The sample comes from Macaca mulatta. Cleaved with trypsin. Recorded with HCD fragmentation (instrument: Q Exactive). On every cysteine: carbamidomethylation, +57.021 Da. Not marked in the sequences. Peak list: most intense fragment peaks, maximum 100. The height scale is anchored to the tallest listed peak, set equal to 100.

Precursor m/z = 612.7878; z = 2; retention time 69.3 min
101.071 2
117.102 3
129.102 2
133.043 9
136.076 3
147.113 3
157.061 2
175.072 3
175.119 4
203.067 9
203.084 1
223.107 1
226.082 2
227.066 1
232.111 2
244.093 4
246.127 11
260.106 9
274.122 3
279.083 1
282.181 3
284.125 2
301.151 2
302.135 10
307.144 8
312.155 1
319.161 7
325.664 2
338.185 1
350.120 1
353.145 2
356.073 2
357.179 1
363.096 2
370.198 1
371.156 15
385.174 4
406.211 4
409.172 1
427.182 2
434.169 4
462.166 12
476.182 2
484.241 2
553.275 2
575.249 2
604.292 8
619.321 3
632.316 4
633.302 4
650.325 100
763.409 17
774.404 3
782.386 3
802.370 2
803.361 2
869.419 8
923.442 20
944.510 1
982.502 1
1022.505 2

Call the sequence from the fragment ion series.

Precursor (2+) at m/z 612.7878: neutral mass 1223.561 Da.

Reading from the C-terminal end, the y series starts at water plus a proton (19.018):
y1 175.119: +156.101 = R
y2 338.185: +163.066 = Y
y4 553.275: +215.090 = a gap consistent with N + T, or Q + S
y5 650.325: +97.050 = P
y6 763.409: +113.084 = L/I
y7 923.442: +160.033 = C(+57.02)
y8 1022.505: +99.063 = V
From the last y ion up to MH+: 202.06 = a gap consistent with A + M, or D + S

Stepping through the b ions from the N-terminus, beginning from a proton (1.007):
b2 203.067: +202.060 = a gap consistent with A + M, or D + S
b3 302.135: +99.068 = V
b4 462.166: +160.031 = C(+57.02)
b5 575.249: +113.083 = L/I

Reading, N- to C-terminus: [gap 202.060]VCLP[gap 215.090]YR (unresolved stretches are given as masses). L is written for L/I.

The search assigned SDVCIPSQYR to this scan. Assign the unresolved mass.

202.060: SD, 202.059 by calculation
215.090: SQ, 215.091 by calculation
Whole peptide: calculated 1223.560 Da, measured 1223.561.

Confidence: 99%
Matched peaks:
y5: 650.33
y7: 923.44
y6: 763.41
b4: 462.17
int(CI-CO): 246.13
b3: 302.14
b2: 203.07
imm. C(cam): 133.04
int(VC): 260.11
a4: 434.17
y5-H2O: 632.32
y5-NH3: 633.30
y1: 175.12
int(CI): 274.12
a2: 175.07
imm. Y: 136.08
imm. Q: 101.07
b5: 575.25
y4: 553.28
b3-H2O: 284.13
int(VC-CO): 232.11
y5^2: 325.66
y8: 1022.51
y2: 338.19